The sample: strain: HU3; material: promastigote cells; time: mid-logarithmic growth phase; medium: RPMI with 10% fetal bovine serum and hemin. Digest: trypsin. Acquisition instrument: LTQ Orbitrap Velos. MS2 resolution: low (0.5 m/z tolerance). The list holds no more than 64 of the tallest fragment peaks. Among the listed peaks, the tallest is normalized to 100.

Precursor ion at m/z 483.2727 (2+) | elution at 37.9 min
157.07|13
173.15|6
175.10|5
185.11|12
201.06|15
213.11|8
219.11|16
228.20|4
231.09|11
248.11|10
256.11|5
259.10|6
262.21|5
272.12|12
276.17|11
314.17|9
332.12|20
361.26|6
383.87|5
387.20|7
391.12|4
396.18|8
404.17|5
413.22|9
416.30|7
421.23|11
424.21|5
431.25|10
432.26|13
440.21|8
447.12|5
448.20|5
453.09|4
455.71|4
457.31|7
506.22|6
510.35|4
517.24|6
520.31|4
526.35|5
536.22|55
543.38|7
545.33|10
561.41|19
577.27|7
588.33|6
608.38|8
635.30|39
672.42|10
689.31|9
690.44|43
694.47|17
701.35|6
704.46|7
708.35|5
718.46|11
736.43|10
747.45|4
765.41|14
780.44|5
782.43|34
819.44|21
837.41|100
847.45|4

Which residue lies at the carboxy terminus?
That is lysine (K).

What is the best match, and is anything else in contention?
KFEEALTK
Conf.: confident
Other contenders: n/a

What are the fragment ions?
  361.26 y3
  432.26 y4
  561.41 y5
  690.44 y6
  837.41 y7
  276.17 b2
  718.46 b6
  819.44 b7
  231.09 y2-NH3
  543.38 y5-H2O
  672.42 y6-H2O
  259.10 b2-NH3
  387.20 b3-H2O
  517.24 b4-NH3
  588.33 b5-NH3
  701.35 b6-NH3
  506.22 a4
  577.27 a5
  248.11 y2 or a2